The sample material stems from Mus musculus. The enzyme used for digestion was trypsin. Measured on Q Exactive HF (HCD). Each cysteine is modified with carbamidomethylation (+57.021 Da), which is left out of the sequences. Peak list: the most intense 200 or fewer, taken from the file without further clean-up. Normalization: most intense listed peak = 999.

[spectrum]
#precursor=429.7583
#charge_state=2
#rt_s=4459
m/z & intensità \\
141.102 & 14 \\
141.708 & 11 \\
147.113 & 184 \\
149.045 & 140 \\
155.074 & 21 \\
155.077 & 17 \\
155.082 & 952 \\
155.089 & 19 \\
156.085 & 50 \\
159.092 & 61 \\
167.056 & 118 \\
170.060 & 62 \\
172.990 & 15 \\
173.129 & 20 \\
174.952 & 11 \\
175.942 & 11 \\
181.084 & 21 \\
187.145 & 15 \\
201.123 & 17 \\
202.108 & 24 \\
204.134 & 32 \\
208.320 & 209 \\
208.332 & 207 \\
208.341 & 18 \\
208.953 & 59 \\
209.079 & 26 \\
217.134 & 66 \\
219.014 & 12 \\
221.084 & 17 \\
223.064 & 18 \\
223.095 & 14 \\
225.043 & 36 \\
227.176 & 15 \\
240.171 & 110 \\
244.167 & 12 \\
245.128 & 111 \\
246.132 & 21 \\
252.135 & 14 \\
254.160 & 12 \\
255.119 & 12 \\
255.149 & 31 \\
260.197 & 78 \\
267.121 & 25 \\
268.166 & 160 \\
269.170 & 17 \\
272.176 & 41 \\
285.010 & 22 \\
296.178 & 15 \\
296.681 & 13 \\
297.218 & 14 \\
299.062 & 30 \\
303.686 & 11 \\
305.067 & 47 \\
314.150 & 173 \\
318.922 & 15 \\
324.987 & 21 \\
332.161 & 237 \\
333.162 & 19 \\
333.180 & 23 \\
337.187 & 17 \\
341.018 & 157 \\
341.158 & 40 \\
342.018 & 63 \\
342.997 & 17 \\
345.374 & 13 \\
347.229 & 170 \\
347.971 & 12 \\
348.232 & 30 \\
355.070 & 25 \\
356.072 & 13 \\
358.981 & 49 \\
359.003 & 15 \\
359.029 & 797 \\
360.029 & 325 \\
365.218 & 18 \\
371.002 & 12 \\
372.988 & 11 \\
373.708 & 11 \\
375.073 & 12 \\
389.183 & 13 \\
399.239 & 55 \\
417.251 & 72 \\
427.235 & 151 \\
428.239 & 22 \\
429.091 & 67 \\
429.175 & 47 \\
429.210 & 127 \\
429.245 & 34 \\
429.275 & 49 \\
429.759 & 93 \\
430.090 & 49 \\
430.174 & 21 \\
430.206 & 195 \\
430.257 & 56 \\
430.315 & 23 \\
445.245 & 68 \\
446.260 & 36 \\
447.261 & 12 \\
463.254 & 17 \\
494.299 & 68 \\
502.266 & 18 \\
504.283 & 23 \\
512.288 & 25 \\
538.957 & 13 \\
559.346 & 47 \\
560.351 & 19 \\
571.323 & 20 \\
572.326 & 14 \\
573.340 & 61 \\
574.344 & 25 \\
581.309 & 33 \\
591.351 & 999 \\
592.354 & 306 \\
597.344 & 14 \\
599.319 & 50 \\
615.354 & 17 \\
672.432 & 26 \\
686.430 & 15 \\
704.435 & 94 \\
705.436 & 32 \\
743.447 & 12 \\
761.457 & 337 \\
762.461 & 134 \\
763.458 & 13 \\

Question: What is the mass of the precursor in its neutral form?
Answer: Multiplying (m/z − 1.00728) by 2 gives a neutral mass of 857.502 Da.

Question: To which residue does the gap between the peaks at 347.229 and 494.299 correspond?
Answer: It works out to 147.070, which fits phenylalanine (F) (residue mass 147.068).

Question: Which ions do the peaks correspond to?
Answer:
y5	591.351
b2	155.082
y7	761.457
y5+i	592.354
PFS internal	332.161
y1	147.113
PFS-H2O internal	314.150
y3	347.229
b3	268.166
y7+i	762.461
PF internal	245.128
a3	240.171
y6	704.435
precursor²⁺	429.759
y2	260.197
IPFS internal	445.245
y4	494.299
PF-CO internal	217.134
y5-H2O	573.340
b6	599.319
b2+i	156.085
b6-H2O	581.309
y6+i	705.436
y3+i	348.232
b5	512.288
y5-H2O+i	574.344
PF internal+i	246.132
SI-CO internal	173.129
a6	571.323
PFS internal+i	333.162
b4	365.218
SI internal	201.123
b3+i	269.170
y5²⁺	296.178
y6-H2O	686.430
a6+i	572.326
y7+2i	763.458
y7-H2O	743.447

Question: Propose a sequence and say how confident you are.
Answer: PGIPFSIK (prob. 0.99)

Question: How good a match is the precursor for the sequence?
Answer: Theoretical m/z 429.7578; mass error +1.1 ppm.